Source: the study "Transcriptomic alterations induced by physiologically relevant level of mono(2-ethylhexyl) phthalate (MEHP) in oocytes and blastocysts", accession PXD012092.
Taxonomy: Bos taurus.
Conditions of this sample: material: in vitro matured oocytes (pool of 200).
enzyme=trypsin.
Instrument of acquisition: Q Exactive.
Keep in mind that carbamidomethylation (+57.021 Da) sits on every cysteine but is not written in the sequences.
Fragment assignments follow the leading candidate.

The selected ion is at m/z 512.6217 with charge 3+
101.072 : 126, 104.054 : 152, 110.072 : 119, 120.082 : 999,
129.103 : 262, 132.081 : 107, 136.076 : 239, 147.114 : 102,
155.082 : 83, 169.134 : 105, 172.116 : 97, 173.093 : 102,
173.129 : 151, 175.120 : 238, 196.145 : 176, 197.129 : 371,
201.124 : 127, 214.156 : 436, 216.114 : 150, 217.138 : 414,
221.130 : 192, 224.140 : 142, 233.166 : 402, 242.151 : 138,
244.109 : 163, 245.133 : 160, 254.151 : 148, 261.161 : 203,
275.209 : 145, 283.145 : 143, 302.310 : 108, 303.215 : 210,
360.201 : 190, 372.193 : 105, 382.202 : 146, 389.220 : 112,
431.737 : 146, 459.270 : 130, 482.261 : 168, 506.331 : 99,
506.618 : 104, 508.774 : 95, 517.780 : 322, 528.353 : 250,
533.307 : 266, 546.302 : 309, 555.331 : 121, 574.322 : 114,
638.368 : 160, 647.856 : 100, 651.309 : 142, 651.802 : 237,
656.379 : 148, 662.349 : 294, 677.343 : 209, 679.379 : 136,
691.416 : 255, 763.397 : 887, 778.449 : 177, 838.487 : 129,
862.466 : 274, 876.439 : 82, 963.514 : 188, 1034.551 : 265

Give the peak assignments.
175.120 is y1 +R | 303.215 is y2 +K | 533.307 is y4 +TE | 662.349 is y5 +E | 763.397 is y6 +T | 382.202 is y6++ | 862.466 is y7 +V | 431.737 is y7++ | 963.514 is y8 +T | 482.261 is y8++ | 1034.551 is y9 +A | 517.780 is y9++ | 574.322 is y10++ +I | 647.856 is y11++ +F | 242.151 is b2 +QL | 389.220 is b3 +F | 508.774 is y9-H2O++ | 224.140 is b2-H2O | 372.193 is b3-NH3 | 555.331 is b5-H2O | 656.379 is b6-H2O | 101.072 is a1 | 214.156 is a2 | 506.618 is precursor-H2O+++ | 155.082 is int(AT-H2O) | 173.093 is int(AT) | 173.129 is int(TV-CO) | 201.124 is int(TV) | 233.166 is int(LF-CO) | 261.161 is int(LF) | 120.082 is imm F

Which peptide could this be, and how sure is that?
QLFIATVTETEKR
Reliability: 99%
Alternative assignments: none

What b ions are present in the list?
b2 and b3.

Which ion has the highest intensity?
m/z 120.082 corresponds to imm F, i.e. the immonium ion of phenylalanine.

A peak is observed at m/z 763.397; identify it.
The peak at m/z 763.397 comes from y6, that is, the last 6 residues (TETEKR), charge 1+.